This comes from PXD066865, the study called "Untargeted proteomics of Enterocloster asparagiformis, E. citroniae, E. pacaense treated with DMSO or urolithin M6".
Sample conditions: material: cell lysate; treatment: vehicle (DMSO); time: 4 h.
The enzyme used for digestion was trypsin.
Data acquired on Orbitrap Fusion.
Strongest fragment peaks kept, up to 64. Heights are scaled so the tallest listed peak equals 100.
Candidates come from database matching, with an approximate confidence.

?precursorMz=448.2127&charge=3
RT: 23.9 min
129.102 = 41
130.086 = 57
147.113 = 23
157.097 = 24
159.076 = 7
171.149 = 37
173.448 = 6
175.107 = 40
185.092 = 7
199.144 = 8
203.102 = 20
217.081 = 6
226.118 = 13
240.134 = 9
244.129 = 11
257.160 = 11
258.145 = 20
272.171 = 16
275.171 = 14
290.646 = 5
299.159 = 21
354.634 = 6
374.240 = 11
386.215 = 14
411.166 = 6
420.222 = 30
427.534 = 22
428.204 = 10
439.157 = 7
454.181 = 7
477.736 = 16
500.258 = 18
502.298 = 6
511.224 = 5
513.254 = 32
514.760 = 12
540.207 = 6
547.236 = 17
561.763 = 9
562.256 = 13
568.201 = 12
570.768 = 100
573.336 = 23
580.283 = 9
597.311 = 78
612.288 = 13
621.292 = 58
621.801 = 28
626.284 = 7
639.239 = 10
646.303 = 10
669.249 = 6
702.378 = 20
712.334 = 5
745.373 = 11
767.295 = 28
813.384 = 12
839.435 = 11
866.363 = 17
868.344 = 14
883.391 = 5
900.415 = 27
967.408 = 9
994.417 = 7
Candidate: TTDADHEAQVQK [99%]
PTMs: none
Monoisotopic mass: 1341.6161 Da
Measured neutral mass: 1341.616 Da
Stretches of unproven order: none
Matched peaks: 129.102 (y(1)-H2O); 130.086 (y(1)-NH3); 147.113 (y(1)); 175.107 (a(2)); 185.092 (b(2)-H2O); 203.102 (b(2)); 217.081 (TD internal); 257.160 (y(2)-H2O); 258.145 (y(2)-NH3); 275.171 (y(2)); 374.240 (y(3)); 420.222 (y(7)²⁺); 439.157 (DADH internal); 477.736 (y(8)²⁺); 502.298 (y(4)); 513.254 (y(9)²⁺); 561.763 (y(10)-H2O²⁺); 562.256 (y(10)-NH3²⁺); 570.768 (y(10)²⁺); 573.336 (y(5)); 612.288 (y(11)-H2O²⁺); 621.292 (y(11)²⁺); 702.378 (y(6)); 839.435 (y(7))
Looks chimeric with: VVDKSTDPNNPR, charge 3, m/z 447.90; its peaks: 199.144 (b(2)); 272.171 (y(2)); 386.215 (y(3)); 500.258 (y(4)); 597.311 (y(5)); 712.334 (y(6)); 745.373 (b(7)); 813.384 (y(7)); 900.415 (y(8))